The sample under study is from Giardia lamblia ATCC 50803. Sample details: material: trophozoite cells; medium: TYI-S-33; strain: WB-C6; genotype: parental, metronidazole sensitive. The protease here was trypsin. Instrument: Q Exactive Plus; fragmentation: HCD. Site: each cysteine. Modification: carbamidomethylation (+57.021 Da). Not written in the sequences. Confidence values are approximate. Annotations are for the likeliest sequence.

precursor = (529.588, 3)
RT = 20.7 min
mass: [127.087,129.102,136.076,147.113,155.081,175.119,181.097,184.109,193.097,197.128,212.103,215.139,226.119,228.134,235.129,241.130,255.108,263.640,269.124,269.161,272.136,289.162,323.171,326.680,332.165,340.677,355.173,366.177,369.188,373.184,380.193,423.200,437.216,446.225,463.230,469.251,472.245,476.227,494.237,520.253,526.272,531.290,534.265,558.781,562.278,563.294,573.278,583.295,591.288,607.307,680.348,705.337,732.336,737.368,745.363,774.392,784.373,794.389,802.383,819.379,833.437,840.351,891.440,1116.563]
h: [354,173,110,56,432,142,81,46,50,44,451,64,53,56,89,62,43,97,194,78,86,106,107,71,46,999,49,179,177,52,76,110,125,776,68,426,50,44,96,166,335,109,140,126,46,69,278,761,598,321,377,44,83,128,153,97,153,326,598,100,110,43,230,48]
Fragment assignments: -
Candidate sequences: no peptide assigned